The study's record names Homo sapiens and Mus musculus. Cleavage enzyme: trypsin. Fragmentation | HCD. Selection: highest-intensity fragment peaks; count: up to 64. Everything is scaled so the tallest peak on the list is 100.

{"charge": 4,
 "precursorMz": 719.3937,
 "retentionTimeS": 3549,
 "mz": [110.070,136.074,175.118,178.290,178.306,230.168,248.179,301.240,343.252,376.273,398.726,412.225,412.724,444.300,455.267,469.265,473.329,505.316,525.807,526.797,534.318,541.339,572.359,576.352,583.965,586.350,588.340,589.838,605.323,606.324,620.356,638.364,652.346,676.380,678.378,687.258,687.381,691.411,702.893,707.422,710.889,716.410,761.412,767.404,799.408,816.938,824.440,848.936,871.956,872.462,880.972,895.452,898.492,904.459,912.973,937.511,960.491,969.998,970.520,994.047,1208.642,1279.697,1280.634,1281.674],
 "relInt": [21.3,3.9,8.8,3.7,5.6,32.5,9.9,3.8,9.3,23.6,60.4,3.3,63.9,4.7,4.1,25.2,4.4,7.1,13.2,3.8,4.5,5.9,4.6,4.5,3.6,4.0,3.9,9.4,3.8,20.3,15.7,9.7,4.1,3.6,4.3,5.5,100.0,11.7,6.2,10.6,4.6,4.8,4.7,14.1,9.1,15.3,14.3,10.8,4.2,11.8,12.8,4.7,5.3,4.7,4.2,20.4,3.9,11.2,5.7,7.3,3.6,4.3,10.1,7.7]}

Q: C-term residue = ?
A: That is lysine (K).

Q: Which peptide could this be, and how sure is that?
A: (tmt)-TIQDHLLQVEESK(tmt)DQM(ox)EK(tmt), almost certain, 98%

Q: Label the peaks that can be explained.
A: 110.07 immonium H | 230.17 intact tag | 376.27 y1 | 412.72 b5(2+) | 444.30 b2 | 469.27 b6(2+) | 505.32 y2 | 525.81 b7(2+) | 572.36 b3 | 589.84 b8(2+) | 652.35 y3 | 687.38 b4 | 716.41 y4-64 | 767.40 y9-64(2+) | 799.41 y9(2+) | 816.94 y10-64(2+) | 824.44 b5 | 848.94 y10(2+) | 880.97 y11-64(2+) | 904.46 y11-17(2+) | 912.97 y11(2+) | 937.51 b6 | 960.49 y12-18(2+)

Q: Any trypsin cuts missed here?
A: 1 altogether: after K13.

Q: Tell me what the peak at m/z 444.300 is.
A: m/z 444.300 is assigned as b2, that is, the first 2 residues (TI), charge 1+.